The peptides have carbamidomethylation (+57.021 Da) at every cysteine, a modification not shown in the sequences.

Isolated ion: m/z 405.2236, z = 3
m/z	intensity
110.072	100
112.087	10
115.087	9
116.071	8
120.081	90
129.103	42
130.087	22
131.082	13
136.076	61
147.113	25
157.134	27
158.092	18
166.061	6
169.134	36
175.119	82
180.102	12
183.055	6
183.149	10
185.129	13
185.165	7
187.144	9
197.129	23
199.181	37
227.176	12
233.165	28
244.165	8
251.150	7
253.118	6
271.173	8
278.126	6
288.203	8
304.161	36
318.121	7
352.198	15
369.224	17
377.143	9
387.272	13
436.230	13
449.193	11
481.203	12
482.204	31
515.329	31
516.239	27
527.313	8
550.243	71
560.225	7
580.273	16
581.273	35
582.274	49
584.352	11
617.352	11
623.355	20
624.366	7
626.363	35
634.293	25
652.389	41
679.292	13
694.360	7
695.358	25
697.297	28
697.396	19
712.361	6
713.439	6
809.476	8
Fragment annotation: none
Best candidate: no reliable match
Precursor neutral mass: 1212.649 Da

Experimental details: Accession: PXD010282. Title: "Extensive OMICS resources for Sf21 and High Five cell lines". Organisms in this study: Spodoptera frugiperda and Trichoplusia ni. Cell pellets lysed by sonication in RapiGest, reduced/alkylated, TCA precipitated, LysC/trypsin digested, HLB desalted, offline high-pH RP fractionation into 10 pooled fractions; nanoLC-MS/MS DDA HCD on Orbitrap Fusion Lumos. Recorded for this sample: strain: Sf21; material: cells; extract: tryptic peptides, high pH reversed-phase prefractionated; method: MaxQuant Andromeda peak list, HCD FTMS. The proteins were cleaved with trypsin. The software merged each recognised isotope cluster into one peak at charge 1.